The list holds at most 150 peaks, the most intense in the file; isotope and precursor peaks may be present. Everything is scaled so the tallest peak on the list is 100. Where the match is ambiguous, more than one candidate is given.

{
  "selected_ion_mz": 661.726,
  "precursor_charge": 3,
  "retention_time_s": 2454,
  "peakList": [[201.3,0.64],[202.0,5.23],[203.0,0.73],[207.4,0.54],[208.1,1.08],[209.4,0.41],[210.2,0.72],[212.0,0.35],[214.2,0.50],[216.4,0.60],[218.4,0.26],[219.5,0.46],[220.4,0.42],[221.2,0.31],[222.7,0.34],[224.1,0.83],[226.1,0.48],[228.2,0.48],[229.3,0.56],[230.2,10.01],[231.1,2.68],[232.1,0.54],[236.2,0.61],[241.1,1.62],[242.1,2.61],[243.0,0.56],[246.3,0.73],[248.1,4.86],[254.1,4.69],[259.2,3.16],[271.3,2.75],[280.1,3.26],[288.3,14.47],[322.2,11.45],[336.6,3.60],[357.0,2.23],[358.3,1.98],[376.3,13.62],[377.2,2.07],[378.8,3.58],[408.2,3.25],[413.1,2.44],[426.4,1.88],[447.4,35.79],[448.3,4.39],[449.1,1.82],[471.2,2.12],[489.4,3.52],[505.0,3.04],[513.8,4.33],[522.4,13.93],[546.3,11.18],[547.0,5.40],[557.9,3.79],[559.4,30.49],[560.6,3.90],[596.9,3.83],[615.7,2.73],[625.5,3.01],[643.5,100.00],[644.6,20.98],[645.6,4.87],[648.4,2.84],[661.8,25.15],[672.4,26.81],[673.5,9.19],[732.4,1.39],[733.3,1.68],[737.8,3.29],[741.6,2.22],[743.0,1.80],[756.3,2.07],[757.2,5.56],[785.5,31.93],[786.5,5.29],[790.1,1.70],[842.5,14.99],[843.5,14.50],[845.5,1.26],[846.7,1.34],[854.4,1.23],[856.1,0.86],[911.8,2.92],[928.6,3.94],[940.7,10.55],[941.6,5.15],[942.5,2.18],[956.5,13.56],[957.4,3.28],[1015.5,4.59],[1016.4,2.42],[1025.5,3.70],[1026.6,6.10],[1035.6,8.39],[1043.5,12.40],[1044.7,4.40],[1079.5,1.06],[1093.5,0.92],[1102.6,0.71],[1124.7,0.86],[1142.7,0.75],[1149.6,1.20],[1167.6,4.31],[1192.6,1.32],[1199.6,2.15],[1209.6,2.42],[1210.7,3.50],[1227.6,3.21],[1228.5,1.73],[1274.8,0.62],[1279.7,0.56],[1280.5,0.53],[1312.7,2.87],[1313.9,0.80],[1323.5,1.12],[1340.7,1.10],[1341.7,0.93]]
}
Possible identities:
1. (tmt)-AGSNILGNSPSLPVAK(tmt), 0.99
Formula: C82[13C]8H153N21[15N]2O26
Matched intensity: 62%
Source protein: Transmembrane protease serine 4 (Tmprss4, Q8VCA5)
Location: 258-273
Species: Mus musculus
Measured neutral mass: 1982.156 Da
Marked peaks:
ion	m/z
y4^2	322.2
y1	376.3
y1 isotope	377.2
y5^2	378.8
y2	447.4
y2 isotope	448.3
b9^2	522.4
y3	546.3
b4	559.4
b4 isotope	560.6
y4-H2O	625.5
y4	643.5
y4 isotope	644.6
b5	672.4
b5 isotope	673.5
b6	785.5
b6 isotope	786.5
b7	842.5
y7	940.7
y7 isotope	941.6
b8	956.5
b8 isotope	957.4
b9	1043.5
b9 isotope	1044.7
b11-NH3	1210.7
b11	1227.6
b11 isotope	1228.5

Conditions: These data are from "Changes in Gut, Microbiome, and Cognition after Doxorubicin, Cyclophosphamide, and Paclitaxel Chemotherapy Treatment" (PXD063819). This sample is of Mus musculus origin. Peptides were generated by digestion with trypsin. Acquisition was done on Orbitrap Eclipse. Fragment masses are of low resolution, good to about 0.5 m/z.